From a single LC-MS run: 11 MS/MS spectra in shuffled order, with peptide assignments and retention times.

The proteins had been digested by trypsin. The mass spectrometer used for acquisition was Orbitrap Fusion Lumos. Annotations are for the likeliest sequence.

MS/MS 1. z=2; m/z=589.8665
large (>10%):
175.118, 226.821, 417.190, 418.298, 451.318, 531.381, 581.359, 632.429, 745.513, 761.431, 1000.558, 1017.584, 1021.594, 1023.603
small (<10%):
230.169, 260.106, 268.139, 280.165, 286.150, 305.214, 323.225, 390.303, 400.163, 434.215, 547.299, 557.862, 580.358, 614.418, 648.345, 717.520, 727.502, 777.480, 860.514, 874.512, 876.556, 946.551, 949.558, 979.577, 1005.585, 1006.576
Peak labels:
  175.118 y1
  434.215 y3
  547.299 y4
  648.345 y5
  761.431 y6
  418.298 b1
  531.381 b2
  632.429 b3
  745.513 b4
  876.556 b5
  286.150 y2-NH3
  417.190 y3-NH3
  614.418 b3-H2O
  727.502 b4-H2O
  390.303 a1
  717.520 a4
  305.214 tag ion
Likeliest peptide: (+304.21)-LLTIMQR
Match confidence: confident, 99%
RT: 76.7 min

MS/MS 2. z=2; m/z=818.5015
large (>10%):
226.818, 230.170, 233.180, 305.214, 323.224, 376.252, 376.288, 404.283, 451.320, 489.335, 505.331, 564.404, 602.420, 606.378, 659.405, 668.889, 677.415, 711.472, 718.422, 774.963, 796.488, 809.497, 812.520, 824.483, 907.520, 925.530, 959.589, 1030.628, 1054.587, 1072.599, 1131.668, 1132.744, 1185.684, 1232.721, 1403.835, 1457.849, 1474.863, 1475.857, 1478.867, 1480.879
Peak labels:
  451.320 y1
  564.404 y2
  711.472 y3
  812.520 y4
  959.589 y5
  1030.628 y6
  1131.668 y7
  1232.721 y8
  404.283 b1
  505.331 b2
  606.378 b3
  677.415 b4
  824.483 b5
  925.530 b6
  1072.599 b7
  1185.684 b8
  659.405 b4-H2O
  907.520 b6-H2O
  1054.587 b7-H2O
  376.288 a1
  796.488 a5
  809.497 prec-H2O^2
  305.214 tag ion
Likeliest peptide: (+304.21)-VTTAFTFIK(+304.21)
Match confidence: confident, 99%
RT: 84.5 min

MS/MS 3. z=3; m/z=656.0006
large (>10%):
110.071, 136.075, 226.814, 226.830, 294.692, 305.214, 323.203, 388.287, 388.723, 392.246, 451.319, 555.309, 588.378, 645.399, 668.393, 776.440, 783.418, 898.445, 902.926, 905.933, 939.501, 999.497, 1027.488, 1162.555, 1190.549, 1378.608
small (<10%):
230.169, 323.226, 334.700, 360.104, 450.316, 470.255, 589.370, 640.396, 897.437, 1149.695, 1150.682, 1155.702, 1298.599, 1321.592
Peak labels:
  451.319 y1
  588.378 y2
  294.692 y2^2
  645.399 y3
  323.203 y3^2
  776.440 y4
  388.723 y4^2
  939.501 y5
  470.255 y5^2
  1298.599 y8
  392.246 b1
  555.309 b2
  668.393 b3
  783.418 b4
  898.445 b5
  1027.488 b6
  1190.549 b7
  1321.592 b8
  1378.608 b9
  640.396 a3
  999.497 a6
  1162.555 a7
  360.104 internal DDE
  110.071 imm. H
  136.075 imm. Y
  305.214 tag ion
Likeliest peptide: (+304.21)-SYIDDEYMGHK(+304.21)
Match confidence: confident, 99%
RT: 55.7 min

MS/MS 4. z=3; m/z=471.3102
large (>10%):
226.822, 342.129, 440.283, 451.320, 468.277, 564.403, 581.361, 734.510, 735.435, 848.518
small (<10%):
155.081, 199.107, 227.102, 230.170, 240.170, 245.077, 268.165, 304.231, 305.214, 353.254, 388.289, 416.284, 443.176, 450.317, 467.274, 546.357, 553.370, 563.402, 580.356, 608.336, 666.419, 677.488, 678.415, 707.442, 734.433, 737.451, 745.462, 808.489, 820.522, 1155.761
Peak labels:
  451.320 y1
  564.403 y2
  677.488 y3
  734.510 y4
  416.284 y5^2
  468.277 b1
  581.361 b2
  678.415 b3
  735.435 b4
  848.518 b5
  440.283 a1
  553.370 a2
  707.442 a4
  820.522 a5
  155.081 internal PG
  268.165 internal LPG
  305.214 tag ion
Likeliest peptide: (+304.21)-YLPGLIK(+304.21)
Match confidence: confident, 99%
RT: 79.2 min

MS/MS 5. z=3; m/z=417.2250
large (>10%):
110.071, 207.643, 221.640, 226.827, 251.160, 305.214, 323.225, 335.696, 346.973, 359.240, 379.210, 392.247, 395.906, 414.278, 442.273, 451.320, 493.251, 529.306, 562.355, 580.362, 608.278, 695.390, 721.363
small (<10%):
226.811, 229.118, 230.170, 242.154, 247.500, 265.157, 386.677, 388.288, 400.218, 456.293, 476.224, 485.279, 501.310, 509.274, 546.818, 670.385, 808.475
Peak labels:
  379.210 y3
  493.251 y4
  608.278 y5
  721.363 y6
  392.247 b1
  529.306 b2
  265.157 b2^2
  476.224 y4-NH3
  501.310 a2
  110.071 imm. H
  305.214 tag ion
Likeliest peptide: (+304.21)-SHLDNGFR
Match confidence: confident, 99%
RT: 36.5 min

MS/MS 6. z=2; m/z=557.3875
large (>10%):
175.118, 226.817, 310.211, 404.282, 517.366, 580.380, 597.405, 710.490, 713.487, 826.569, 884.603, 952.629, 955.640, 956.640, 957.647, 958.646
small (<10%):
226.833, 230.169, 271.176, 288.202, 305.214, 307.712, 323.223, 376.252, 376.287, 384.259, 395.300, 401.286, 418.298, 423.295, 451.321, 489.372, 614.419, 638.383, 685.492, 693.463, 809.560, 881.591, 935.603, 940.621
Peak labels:
  175.118 y1
  288.202 y2
  401.286 y3
  597.405 y5
  710.490 y6
  404.282 b1
  517.366 b2
  614.419 b3
  713.487 b4
  826.569 b5
  271.176 y2-NH3
  384.259 y3-NH3
  580.380 y5-NH3
  693.463 y6-NH3
  376.287 a1
  489.372 a2
  685.492 a4
  310.211 internal LPV
  423.295 internal LPVI
  305.214 tag ion
Likeliest peptide: (+304.21)-VLPVIIR
Match confidence: confident, 99%
RT: 78.9 min

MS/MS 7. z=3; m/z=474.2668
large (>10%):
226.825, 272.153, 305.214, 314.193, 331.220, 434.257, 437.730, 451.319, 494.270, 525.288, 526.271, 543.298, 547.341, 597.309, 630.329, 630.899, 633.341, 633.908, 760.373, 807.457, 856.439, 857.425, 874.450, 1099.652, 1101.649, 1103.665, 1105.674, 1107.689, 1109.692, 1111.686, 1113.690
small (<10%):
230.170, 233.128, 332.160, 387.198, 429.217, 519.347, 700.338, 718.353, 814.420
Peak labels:
  331.220 y2
  543.298 y4
  272.153 y4^2
  874.450 y7
  437.730 y7^2
  494.270 y8^2
  434.257 b1
  547.341 b2
  807.457 b4
  314.193 y2-NH3
  429.217 y3-NH3
  525.288 y4-H2O
  526.271 y4-NH3
  597.309 y5-NH3
  760.373 y6-NH3
  856.439 y7-H2O
  857.425 y7-NH3
  519.347 a2
  332.160 internal PYA
  700.338 internal PYAPDR
  305.214 tag ion
Likeliest peptide: (+304.21)-ELPYAPDRR
Match confidence: confident, 99%
RT: 46.1 min

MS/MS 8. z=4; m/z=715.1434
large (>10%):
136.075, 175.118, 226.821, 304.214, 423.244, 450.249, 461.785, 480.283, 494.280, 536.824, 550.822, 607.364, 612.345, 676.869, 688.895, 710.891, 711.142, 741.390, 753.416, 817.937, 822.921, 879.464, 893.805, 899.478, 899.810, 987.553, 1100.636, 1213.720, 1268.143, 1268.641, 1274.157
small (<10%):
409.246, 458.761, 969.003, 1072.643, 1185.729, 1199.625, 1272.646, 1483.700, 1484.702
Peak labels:
  175.118 y1
  304.214 y2^2
  461.785 y5^2
  612.345 y8^2
  676.869 y9^2
  741.390 y10^2
  822.921 y11^2
  879.464 y12^2
  423.244 b5^2
  458.761 b6^2
  987.553 b7
  494.280 b7^2
  1100.636 b8
  550.822 b8^2
  1213.720 b9
  607.364 b9^2
  688.895 b10^2
  753.416 b11^2
  817.937 b12^2
  450.249 b6-NH3^2
  1072.643 a8
  1185.729 a9
  710.891 prec-NH3^4
  136.075 imm. Y
  711.142 prec-NH3^4 iso1
Likeliest peptide: (+304.21)-RPASEAALLYEETAESVEK(+304.21)R
Match confidence: confident, 99%
RT: 73.2 min

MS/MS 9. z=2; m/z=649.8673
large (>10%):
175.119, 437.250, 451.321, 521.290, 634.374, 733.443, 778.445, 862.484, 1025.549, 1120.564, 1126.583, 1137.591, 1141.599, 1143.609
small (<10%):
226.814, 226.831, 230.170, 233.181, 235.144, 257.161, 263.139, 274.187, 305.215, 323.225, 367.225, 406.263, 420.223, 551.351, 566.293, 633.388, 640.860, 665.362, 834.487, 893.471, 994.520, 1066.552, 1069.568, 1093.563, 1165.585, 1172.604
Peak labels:
  175.119 y1
  274.187 y2
  437.250 y3
  566.293 y4
  665.362 y5
  778.445 y6
  893.471 y7
  406.263 b1
  521.290 b2
  634.374 b3
  733.443 b4
  862.484 b5
  1025.549 b6
  257.161 y2-NH3
  420.223 y3-NH3
  834.487 a5
  640.860 prec-H2O^2
  235.144 internal YV-CO
  263.139 internal YV
  305.215 tag ion
Likeliest peptide: (+304.21)-TDIVEYVR
Match confidence: confident, 99%
RT: 62.0 min

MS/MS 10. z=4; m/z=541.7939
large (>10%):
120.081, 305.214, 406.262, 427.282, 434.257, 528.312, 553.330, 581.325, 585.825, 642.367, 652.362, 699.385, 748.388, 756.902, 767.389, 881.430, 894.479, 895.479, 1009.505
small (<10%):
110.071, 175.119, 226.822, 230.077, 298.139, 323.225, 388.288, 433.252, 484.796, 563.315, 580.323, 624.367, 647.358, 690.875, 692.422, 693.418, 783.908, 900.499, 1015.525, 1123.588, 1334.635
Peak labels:
  175.119 y1
  427.282 y4^2
  484.796 y5^2
  528.312 y6^2
  585.825 y7^2
  642.367 y8^2
  699.385 y9^2
  756.902 y10^2
  434.257 b1
  581.325 b2
  652.362 b3
  767.389 b4
  881.430 b5
  690.875 y9-NH3^2
  748.388 y10-NH3^2
  783.908 y11-NH3^2
  563.315 b2-H2O
  406.262 a1
  553.330 a2
  624.367 a3
  230.077 internal DN
  120.081 imm. F
  305.214 tag ion
Likeliest peptide: (+304.21)-EFADNLDSDFK(+304.21)VR
Match confidence: confident, 99%
RT: 69.5 min

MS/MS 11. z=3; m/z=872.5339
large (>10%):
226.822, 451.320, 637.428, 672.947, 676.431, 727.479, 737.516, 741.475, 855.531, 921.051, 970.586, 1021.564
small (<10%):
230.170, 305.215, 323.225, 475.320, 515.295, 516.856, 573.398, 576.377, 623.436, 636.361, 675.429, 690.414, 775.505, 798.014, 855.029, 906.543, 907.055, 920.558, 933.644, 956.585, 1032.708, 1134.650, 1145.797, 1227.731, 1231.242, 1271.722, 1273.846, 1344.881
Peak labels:
  451.320 y1
  676.431 y3
  775.505 y4
  906.543 y5
  1021.564 y6
  1134.650 y7
  1271.722 y8
  636.361 y8^2
  737.516 b1
  933.644 b3
  1032.708 b4
  516.856 b4^2
  1145.797 b5
  573.398 b5^2
  1273.846 b6
  637.428 b6^2
  1344.881 b7
  672.947 b7^2
  741.475 b8^2
  798.014 b9^2
  855.531 b10^2
  921.051 b11^2
  970.586 b12^2
  305.215 tag ion
Likeliest peptide: (+304.21)-K(+304.21)PVVLQAHLDMVPQK(+304.21)
Match confidence: confident, 99%
RT: 69.2 min